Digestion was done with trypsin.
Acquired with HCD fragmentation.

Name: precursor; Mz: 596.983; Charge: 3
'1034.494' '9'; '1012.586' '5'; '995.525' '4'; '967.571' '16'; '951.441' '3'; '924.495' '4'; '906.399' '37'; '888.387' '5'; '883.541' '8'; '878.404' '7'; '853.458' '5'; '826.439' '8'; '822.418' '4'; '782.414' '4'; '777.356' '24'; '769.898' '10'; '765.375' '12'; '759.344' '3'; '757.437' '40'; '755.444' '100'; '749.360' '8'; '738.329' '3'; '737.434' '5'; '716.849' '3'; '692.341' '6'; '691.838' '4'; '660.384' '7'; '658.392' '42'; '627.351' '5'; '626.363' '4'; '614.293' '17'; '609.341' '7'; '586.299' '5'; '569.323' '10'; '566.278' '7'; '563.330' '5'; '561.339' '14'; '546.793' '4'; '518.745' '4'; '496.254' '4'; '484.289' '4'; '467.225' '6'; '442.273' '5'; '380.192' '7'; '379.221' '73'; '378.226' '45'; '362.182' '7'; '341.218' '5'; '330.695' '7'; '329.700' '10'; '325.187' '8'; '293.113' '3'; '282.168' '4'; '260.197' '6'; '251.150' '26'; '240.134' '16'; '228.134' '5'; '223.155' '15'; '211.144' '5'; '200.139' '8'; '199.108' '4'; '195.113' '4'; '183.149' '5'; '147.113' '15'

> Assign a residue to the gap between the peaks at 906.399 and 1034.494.
A residue mass of 128.095, that of lysine (K), matches the observed gap of 128.095.

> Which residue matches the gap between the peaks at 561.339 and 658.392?
The gap equals 97.053 and corresponds to proline (P), which has a residue mass of 97.053.

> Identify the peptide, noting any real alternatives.
HLESFYEKPPPGFIK
Assignment confidence: very strong, 99%
Next best: none found

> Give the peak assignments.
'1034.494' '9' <b8>; '1012.586' '5' <y9>; '995.525' '4' <?>; '967.571' '16' <?>; '951.441' '3' <?>; '924.495' '4' <?>; '906.399' '37' <b7>; '888.387' '5' <b7-H2O>; '883.541' '8' <y8>; '878.404' '7' <a7>; '853.458' '5' <?>; '826.439' '8' <y14^2+>; '822.418' '4' <?>; '782.414' '4' <?>; '777.356' '24' <b6>; '769.898' '10' <y13^2+>; '765.375' '12' <b13^2+>; '759.344' '3' <b6-H2O>; '757.437' '40' <?>; '755.444' '100' <y7>; '749.360' '8' <a6>; '738.329' '3' <?>; '737.434' '5' <?>; '716.849' '3' <?>; '692.341' '6' <b12^2+ 13C>; '691.838' '4' <b12^2+>; '660.384' '7' <?>; '658.392' '42' <y6>; '627.351' '5' <?>; '626.363' '4' <?>; '614.293' '17' <b5>; '609.341' '7' <internal PPPGFI>; '586.299' '5' <a5>; '569.323' '10' <?>; '566.278' '7' <b9^2+>; '563.330' '5' <?>; '561.339' '14' <y5>; '546.793' '4' <?>; '518.745' '4' <?>; '496.254' '4' <internal PPPGF>; '484.289' '4' <?>; '467.225' '6' <b4>; '442.273' '5' <y8^2+>; '380.192' '7' <b3>; '379.221' '73' <?>; '378.226' '45' <y7^2+>; '362.182' '7' <b3-H2O>; '341.218' '5' <?>; '330.695' '7' <?>; '329.700' '10' <y6^2+>; '325.187' '8' <?>; '293.113' '3' <internal YE>; '282.168' '4' <?>; '260.197' '6' <y2>; '251.150' '26' <b2>; '240.134' '16' <?>; '228.134' '5' <?>; '223.155' '15' <a2>; '211.144' '5' <?>; '200.139' '8' <?>; '199.108' '4' <?>; '195.113' '4' <internal PP>; '183.149' '5' <?>; '147.113' '15' <y1>

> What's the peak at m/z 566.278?
The annotation at m/z 566.278 is b9^2+, which stands for the first 9 residues (HLESFYEKP), charge 2+.

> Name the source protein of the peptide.
Retinitis pigmentosa 9 protein homolog (rp9, P97762), residues 39 to 53.

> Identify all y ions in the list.
y1, y2, y5, y6, y7, y8, y9, y13 and y14.